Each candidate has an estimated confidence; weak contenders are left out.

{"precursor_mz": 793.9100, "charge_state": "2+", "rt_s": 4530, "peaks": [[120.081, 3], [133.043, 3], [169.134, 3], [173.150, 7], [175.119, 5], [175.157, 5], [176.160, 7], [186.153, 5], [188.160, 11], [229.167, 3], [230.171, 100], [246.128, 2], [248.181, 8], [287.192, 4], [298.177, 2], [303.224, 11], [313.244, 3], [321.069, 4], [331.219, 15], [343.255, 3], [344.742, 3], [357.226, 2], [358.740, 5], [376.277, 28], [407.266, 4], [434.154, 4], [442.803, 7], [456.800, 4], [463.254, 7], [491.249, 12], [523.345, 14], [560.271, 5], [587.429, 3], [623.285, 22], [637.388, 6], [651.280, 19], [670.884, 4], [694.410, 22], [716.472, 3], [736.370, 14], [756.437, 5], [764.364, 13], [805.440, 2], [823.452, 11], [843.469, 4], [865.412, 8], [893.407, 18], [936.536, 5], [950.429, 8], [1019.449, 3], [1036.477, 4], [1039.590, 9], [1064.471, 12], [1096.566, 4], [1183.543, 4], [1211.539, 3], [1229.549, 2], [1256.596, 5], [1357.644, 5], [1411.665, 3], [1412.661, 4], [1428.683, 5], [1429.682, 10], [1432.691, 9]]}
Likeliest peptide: [+229.1629]-TC[+57.0215]C[+57.0215]LEGNFK[+229.1629] - 99%
PTMs: a TMT 6/10/11-plex tag on the N-terminus, carbamidomethylation on C2, carbamidomethylation on C3 and a TMT 6/10/11-plex tag on K9
Molecular formula: C62[13C]8H113N15[15N]2O20S2
Matched intensity: 69%
Species: Mus musculus
Residues whose order the peaks leave open: none
Peak assignments: whole tag 230.171; y1 376.277; y4 694.410; a3 623.285; b3 651.280; b5 893.407; b1 331.219; a4 736.370; y2 523.345; b4 764.364; b2 491.249; b7 1064.471; a1 303.224; y5 823.452; a5 865.412; b6 950.429; a2 463.254; y3 637.388; y6 936.536; y8 1256.596; internal C[+57.0215]C[+57.0215] 321.069; y7 1096.566; a7 1036.477; internal C[+57.0215]C[+57.0215]L 434.154; a8 1183.543; b8 1211.539; C(cam) immonium 133.043; F immonium 120.081; y5-H2O 805.440

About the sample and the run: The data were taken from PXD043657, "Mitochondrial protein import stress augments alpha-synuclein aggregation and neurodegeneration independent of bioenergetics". Origin (species): Mus musculus. Recorded for this sample: material: spinal cord, Triton X-100 insoluble fraction; extract: 0.5% Triton X-100 insoluble fraction. Protein cleavage by trypsin. Instrument used: Orbitrap Fusion Lumos.